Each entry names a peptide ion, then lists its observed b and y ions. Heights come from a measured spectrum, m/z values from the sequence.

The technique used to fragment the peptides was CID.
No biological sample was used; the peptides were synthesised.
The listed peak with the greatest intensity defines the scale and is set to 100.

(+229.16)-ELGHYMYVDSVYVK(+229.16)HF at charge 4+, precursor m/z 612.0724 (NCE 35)
303.145|12.8 = y2
330.705|3.8 = y3++
333.692|57.7 = b4++
359.213|3.8 = b1
380.239|5.1 = y4++
415.224|57.7 = b5++
461.771|9.0 = y5++
472.297|11.5 = b2
480.744|26.9 = b6++
495.936|5.1 = y10+++
511.305|5.1 = y6++
529.318|35.9 = b3
539.616|3.8 = y11+++
554.821|39.7 = y7++
562.276|38.5 = b7++
593.971|9.0 = y12+++
639.657|3.8 = y13+++
658.664|5.1 = y14+++
660.403|24.4 = y3
661.869|28.2 = y9++
666.377|35.9 = b4
669.323|41.0 = b9++
696.359|5.1 = y15+++
712.840|14.1 = b10++
715.048|21.8 = b14+++
743.401|100.0 = y10++
759.471|10.3 = y4
760.734|12.8 = b15+++
762.374|11.5 = b11++
808.921|73.1 = y11++
829.441|6.4 = b5
843.905|6.4 = b12++
890.453|35.9 = y12++
893.440|2.6 = b13++
922.535|14.1 = y5
960.481|2.6 = b6
1021.603|2.6 = y6

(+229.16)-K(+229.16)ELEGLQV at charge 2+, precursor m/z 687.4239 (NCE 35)
359.229|10.0 = y3
416.250|4.0 = y4
479.802|14.0 = b4++
508.313|33.0 = b5++
564.855|55.0 = b6++
587.428|4.0 = b1
628.884|100.0 = b7++
716.471|5.0 = b2
829.555|4.0 = b3
958.597|6.0 = b4
1015.619|6.0 = b5
1128.703|16.0 = b6

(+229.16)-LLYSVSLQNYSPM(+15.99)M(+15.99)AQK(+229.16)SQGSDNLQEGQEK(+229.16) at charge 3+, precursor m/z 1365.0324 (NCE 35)
456.338|14.3 = b2
505.318|7.1 = y2
619.402|21.4 = b3
688.846|14.3 = y10++
690.398|28.6 = y4
706.434|14.3 = b4
805.502|28.6 = b5
819.441|14.3 = y5
892.534|21.4 = b6
947.500|14.3 = y6
1003.531|35.7 = y14++
1005.618|28.6 = b7
1060.584|21.4 = y7
1067.561|14.3 = y15++
1103.079|28.6 = y16++
1133.677|50.0 = b8
1174.627|78.6 = y8
1176.597|28.6 = y17++
1223.150|21.4 = b17++
1247.720|28.6 = b9
1250.115|28.6 = y18++
1266.666|100.0 = b18++
1289.653|42.8 = y9
1298.641|100.0 = y19++
1330.695|28.6 = b19++
1342.157|50.0 = y20++
1376.686|14.3 = y10
1402.722|21.4 = b21++
1410.783|57.1 = b10
1423.689|28.6 = y21++
1433.707|14.3 = y11
1460.235|57.1 = b22++
1480.710|35.7 = y22++
1497.815|64.3 = b11
1517.257|14.3 = b23++
1544.739|21.4 = y23++
1573.799|21.4 = b24++
1644.797|50.0 = y25++
1648.798|35.7 = y13
1694.332|14.3 = y26++
1702.349|35.7 = b26++
1730.860|7.1 = b27++
1737.848|28.6 = y27++
1819.379|21.4 = y28++
1859.411|28.6 = b29++
1875.921|14.3 = y29++
1959.976|21.4 = b15

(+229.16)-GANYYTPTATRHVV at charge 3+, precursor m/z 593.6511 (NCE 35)
217.155|3.0 = y2
287.192|1.0 = b1
341.703|3.0 = y6++
354.214|3.0 = y3
358.229|1.0 = b2
392.227|3.0 = y7++
440.754|100.0 = y8++
472.272|12.0 = b3
491.277|34.0 = y9++
510.315|4.0 = y4
572.809|40.0 = y10++
611.362|14.0 = y5
635.335|76.0 = b4
682.399|14.0 = y6
711.362|2.0 = y12++
713.370|19.0 = b11++
746.881|1.0 = y13++
781.899|82.0 = b12++
783.447|34.0 = y7
798.398|40.0 = b5
831.433|1.0 = b13++
880.500|98.0 = y8
899.446|69.0 = b6
981.548|14.0 = y9

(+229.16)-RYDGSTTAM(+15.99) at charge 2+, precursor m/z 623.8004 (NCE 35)
237.090|6.0 = y2
338.138|5.0 = y3
361.195|2.0 = b4++
386.271|6.0 = b1
404.711|2.0 = b5++
439.186|3.0 = y4
455.235|7.0 = b6++
505.759|32.0 = b7++
526.218|2.0 = y5
541.277|75.0 = b8++
549.335|19.0 = b2
583.239|46.0 = y6
664.362|100.0 = b3
721.383|2.0 = b4
808.415|3.0 = b5
861.329|2.0 = y8
909.463|4.0 = b6
1010.510|7.0 = b7
1081.548|18.0 = b8

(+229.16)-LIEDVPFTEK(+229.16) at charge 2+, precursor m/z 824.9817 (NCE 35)
343.254|15.0 = b1
376.276|12.0 = y1
456.338|12.0 = b2
505.318|5.0 = y2
585.381|14.0 = b3
606.366|8.0 = y3
700.408|100.0 = b4
753.434|5.0 = y4
799.476|38.0 = b5
850.487|71.0 = y5
896.529|2.0 = b6
949.556|50.0 = y6
1043.597|3.0 = b7
1064.583|13.0 = y7
1144.645|3.0 = b8
1193.625|12.0 = y8
1273.688|5.0 = b9
1306.709|12.0 = y9

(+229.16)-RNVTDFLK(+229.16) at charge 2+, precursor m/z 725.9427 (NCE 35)
376.276|14.0 = y1
386.271|6.0 = b1
408.232|1.0 = b5++
489.360|4.0 = y2
500.314|2.0 = b2
599.383|2.0 = b3
636.428|100.0 = y3
700.430|2.0 = b4
751.455|4.0 = y4
815.457|88.0 = b5
852.503|4.0 = y5
951.571|4.0 = y6
962.526|3.0 = b6
1065.614|9.0 = y7
1075.610|9.0 = b7

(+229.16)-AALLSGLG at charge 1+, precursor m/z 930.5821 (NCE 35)
301.207|10.0 = b1
372.244|27.0 = b2
485.328|59.0 = b3
598.413|61.0 = b4
630.382|1.0 = y7
685.445|49.0 = b5
742.466|77.0 = b6
855.550|100.0 = b7

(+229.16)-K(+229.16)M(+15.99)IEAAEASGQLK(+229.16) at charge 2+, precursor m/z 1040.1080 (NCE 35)
587.428|50.0 = b1
832.509|100.0 = y6
961.552|100.0 = y7
1103.626|100.0 = y9

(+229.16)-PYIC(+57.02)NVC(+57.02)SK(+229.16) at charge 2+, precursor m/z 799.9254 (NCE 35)
376.276|22.0 = y1
463.308|30.0 = y2
490.286|67.0 = b2
603.370|55.0 = b3
623.338|61.0 = y3
636.818|5.0 = y8++
722.407|42.0 = y4
763.401|20.0 = b4
836.450|32.0 = y5
877.444|34.0 = b5
976.512|40.0 = b6
996.480|100.0 = y6
1109.564|38.0 = y7
1136.543|14.0 = b7
1223.575|8.0 = b8
1272.628|11.0 = y8

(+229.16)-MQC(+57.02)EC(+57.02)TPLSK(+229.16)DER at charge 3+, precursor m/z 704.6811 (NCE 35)
304.162|26.0 = y2
361.211|2.0 = b1
489.269|3.0 = b2
537.311|4.0 = y7++
587.835|2.0 = y8++
649.300|2.0 = b3
667.850|10.0 = y9++
732.372|1.0 = y10++
778.343|6.0 = b4
812.387|2.0 = y11++
847.427|4.0 = b10++
863.478|1.0 = y5
876.416|4.0 = y12++
904.941|100.0 = b11++
938.373|2.0 = b5
969.462|13.0 = b12++
976.562|3.0 = y6
1039.421|4.0 = b6
1073.615|3.0 = y7
1249.558|2.0 = b8

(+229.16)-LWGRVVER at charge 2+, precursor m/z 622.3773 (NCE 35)
175.119|5.0 = y1
304.162|2.0 = y2
343.254|18.0 = b1
358.214|1.0 = y6++
371.732|10.0 = b4++
403.230|3.0 = y3
421.266|17.0 = b5++
451.254|3.0 = y7++
470.800|11.0 = b6++
502.298|10.0 = y4
529.334|8.0 = b2
535.321|66.0 = b7++
586.355|7.0 = b3
715.421|4.0 = y6
742.456|8.0 = b4
841.525|13.0 = b5
901.500|8.0 = y7
940.593|9.0 = b6
1069.636|100.0 = b7

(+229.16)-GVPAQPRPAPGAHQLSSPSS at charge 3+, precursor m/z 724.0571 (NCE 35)
287.192|2.2 = b1
290.135|24.4 = y3
377.167|7.8 = y4
386.260|8.9 = b2
464.199|1.1 = y5
468.285|6.7 = b7++
552.330|22.2 = b9++
554.350|3.3 = b4
569.778|100.0 = y12++
577.283|6.7 = y6
600.856|1.1 = b10++
618.304|11.1 = y13++
629.367|6.7 = b11++
664.885|40.0 = b12++
682.409|10.0 = b5
696.355|10.0 = y14++
705.341|18.9 = y7
733.415|38.9 = b13++
744.881|2.2 = y15++
797.444|37.8 = b14++
842.400|7.8 = y8
844.429|6.7 = y17++
853.986|34.5 = b15++
897.502|27.8 = b16++
913.437|3.3 = y9
941.018|65.5 = b17++
942.490|20.0 = y19++
1067.512|5.6 = y11
1235.601|1.1 = y13
1328.764|1.1 = b12

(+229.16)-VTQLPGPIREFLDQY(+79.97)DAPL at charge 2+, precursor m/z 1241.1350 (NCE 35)
558.345|12.0 = b3
596.374|1.0 = b9++
658.248|3.0 = y5
660.896|2.0 = b10++
671.429|17.0 = b4
734.430|4.0 = b11++
768.482|7.0 = b5
786.307|3.0 = y6
790.972|8.0 = b12++
825.503|3.0 = b6
828.887|2.0 = y13++
848.485|46.0 = b13++
901.334|1.0 = y7
905.924|2.0 = y15++
912.514|10.0 = b14++
922.556|1.0 = b7
962.466|3.0 = y16++
1014.418|5.0 = y8
1026.495|11.0 = y17++
1034.029|7.0 = b15++
1035.640|5.0 = b8
1091.543|100.0 = b16++
1127.061|74.0 = b17++
1161.486|3.0 = y9
1175.588|4.0 = b18++
1320.784|4.0 = b10
1446.630|2.0 = y11
1467.852|3.0 = b11
1580.936|5.0 = b12
1695.963|18.0 = b13
1713.788|4.0 = y14
1810.841|9.0 = y15
1923.925|1.0 = y16